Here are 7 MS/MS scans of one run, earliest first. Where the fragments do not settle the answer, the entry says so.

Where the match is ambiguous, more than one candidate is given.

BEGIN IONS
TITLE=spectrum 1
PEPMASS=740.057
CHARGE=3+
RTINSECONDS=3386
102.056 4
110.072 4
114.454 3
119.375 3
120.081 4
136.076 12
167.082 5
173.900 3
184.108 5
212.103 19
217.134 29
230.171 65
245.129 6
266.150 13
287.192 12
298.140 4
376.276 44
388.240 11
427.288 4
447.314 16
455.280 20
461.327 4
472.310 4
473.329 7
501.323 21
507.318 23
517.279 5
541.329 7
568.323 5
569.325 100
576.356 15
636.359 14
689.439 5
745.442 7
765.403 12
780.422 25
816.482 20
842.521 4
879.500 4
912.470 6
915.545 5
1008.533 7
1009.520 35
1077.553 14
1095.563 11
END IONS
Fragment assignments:
- b4, 569.33
- whole tag, 230.17
- y1, 376.28
- y6, 1009.52
- internal PF-CO, 217.13
- b6, 780.42
- y2, 507.32
- b3, 455.28
- internal NP, 212.10
- b9-H2O, 1077.55
- y3, 636.36
- b1, 287.19
- y4, 765.40
- b9, 1095.56
- b8, 1008.53
- a4, 541.33
- y5, 912.47
- internal PF, 245.13
- internal NP-CO, 184.11
- a3, 427.29
- F immonium, 120.08
- E immonium, 102.06
Proposed sequence: [TMT6plex]-GPANPNVESIPFEEMK[TMT6plex] at M+1
Estimated confidence: almost certain, 99%
Cleavages seen: 12 of 15 | From protein: Serine/threonine-protein phosphatase 4 regulatory subunit 2-B (ppp4r2b, A1L1M4) | Residues: 69-84 | Organism: Danio rerio

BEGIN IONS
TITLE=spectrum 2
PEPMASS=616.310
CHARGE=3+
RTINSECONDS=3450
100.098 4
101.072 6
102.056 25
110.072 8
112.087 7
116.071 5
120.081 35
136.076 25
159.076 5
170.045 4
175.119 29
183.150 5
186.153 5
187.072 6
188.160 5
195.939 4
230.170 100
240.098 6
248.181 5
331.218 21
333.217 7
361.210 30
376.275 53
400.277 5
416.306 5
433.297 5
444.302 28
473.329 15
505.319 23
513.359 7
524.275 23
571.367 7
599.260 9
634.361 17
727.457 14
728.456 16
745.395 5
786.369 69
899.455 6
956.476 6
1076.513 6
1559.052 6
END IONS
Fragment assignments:
- whole tag, 230.17
- b4, 786.37
- y1, 376.28
- F immonium, 120.08
- b1, 361.21
- Y immonium, 136.08
- E immonium, 102.06
- b2, 524.28
- y2, 505.32
- y3, 634.36
- a1, 333.22
- internal GE, 187.07
- Q immonium, 101.07
- b5, 899.46
- b6, 956.48
- internal GE-CO, 159.08
- y4-NH3, 745.40
Proposed sequence: [TMT6plex]-MYFDLGEQEEK[TMT6plex]
Estimated confidence: almost certain, 99%
Cleavages seen: 8 of 10 | From protein: Transmembrane emp24 domain-containing protein 11 (si:ch211-255i20.3, A0AA52L0I9) | Residues: 26-36 | Organism: Danio rerio | Specificity: one end was not made by the enzyme

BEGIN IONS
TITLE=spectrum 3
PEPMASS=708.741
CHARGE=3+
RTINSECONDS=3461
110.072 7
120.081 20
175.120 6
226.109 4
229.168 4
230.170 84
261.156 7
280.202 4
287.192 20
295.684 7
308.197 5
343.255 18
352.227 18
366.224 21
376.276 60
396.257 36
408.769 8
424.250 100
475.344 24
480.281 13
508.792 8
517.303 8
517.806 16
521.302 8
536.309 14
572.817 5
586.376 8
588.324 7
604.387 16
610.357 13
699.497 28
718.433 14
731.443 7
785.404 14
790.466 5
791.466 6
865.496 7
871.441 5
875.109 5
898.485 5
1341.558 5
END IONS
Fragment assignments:
- b2, 424.25
- whole tag, 230.17
- y1, 376.28
- a2, 396.26
- y2, 475.34
- b5^2, 366.22
- b1, 287.19
- F immonium, 120.08
- y3, 604.39
- internal PPLID, 536.31
- y4, 718.43
- b7^2, 480.28
- b8^2, 508.79
- b3, 521.30
- y3-H2O, 586.38
- b5, 731.44
- b3^2, 261.16
- H immonium, 110.07
- y5, 865.50
- internal PPL, 308.20
- b9^2, 572.82
Proposed sequence: [TMT6plex]-GHPPLIDGQLFNEVK[TMT6plex] at M+2
Estimated confidence: almost certain, 99%
Cleavages seen: 12 of 14 | From protein: Nuclear migration protein nudC (nudc, Q7ZVD2) | Residues: 215-229 | Organism: Danio rerio

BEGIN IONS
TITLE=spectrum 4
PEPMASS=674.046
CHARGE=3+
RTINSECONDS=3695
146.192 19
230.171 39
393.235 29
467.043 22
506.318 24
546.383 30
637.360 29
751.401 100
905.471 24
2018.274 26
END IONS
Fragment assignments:
- b4, 751.40
- whole tag, 230.17
- y3, 546.38
- b3, 637.36
- b1, 393.24
- b2, 506.32
- b6, 905.47
Proposed sequence: [TMT6plex]-YIMNPGQVNVEGLK[TMT6plex]
Estimated confidence: highly likely, 90%
Cleavages seen: 6 of 13 | From protein: Tudor domain-containing protein 1 (tdrd1, Q58EK5) | Residues: 892-905 | Organism: Danio rerio | Specificity: one end was not made by the enzyme

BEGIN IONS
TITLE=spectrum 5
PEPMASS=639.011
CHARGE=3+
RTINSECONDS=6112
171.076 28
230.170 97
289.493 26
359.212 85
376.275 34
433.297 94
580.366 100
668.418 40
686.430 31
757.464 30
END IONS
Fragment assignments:
- y3, 580.37
- whole tag, 230.17
- y2, 433.30
- b1, 359.21
- b4-H2O, 668.42
- y1, 376.28
- b4, 686.43
- b5, 757.46
Proposed sequence: [TMT6plex]-ELLTAEM[Oxidation]SDVFGK[TMT6plex] at M+1
Estimated confidence: almost certain, 99%
Cleavages seen: 6 of 12 | From protein: Protein S100 (icn2, A3FKT8) | Residues: 39-51 | Organism: Danio rerio

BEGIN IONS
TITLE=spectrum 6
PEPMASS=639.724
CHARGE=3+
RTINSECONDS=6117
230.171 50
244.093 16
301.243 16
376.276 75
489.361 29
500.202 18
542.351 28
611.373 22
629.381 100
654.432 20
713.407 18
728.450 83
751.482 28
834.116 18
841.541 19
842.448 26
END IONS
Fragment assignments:
- b4, 629.38
- b5, 728.45
- y1, 376.28
- whole tag, 230.17
- y2, 489.36
- b3, 542.35
- b4-H2O, 611.37
- b6, 841.54
- internal DQ, 244.09
- a1, 301.24
Proposed sequence: [TMT6plex]-VVNSVLTQLDQIK[TMT6plex] at M+2
Estimated confidence: almost certain, 98%
Cleavages seen: 6 of 12 | From protein: Pachytene checkpoint protein 2 homolog (trip13, Q6PH52) | Residues: 268-280 | Organism: Danio rerio

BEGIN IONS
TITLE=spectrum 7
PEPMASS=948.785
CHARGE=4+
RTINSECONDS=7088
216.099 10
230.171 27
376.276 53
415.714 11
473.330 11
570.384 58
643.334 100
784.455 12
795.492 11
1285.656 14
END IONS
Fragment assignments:
- b9^2, 643.33
- y3, 570.38
- y1, 376.28
- whole tag, 230.17
- b9, 1285.66
- y2, 473.33
- b5^2, 415.71
- y5, 795.49
- internal SQ, 216.10
Proposed sequence: [TMT6plex]-DRAEELINDLLSQIQSPNK[TMT6plex]PLYPQPPK[TMT6plex] at M+1
Estimated confidence: about even, 55%

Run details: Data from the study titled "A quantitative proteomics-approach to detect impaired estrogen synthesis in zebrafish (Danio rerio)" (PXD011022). The material is from Danio rerio. Recorded for this sample: material: testis; time: 21 days exposure. Proteins were cut into peptides with trypsin. Instrument of acquisition: Q Exactive.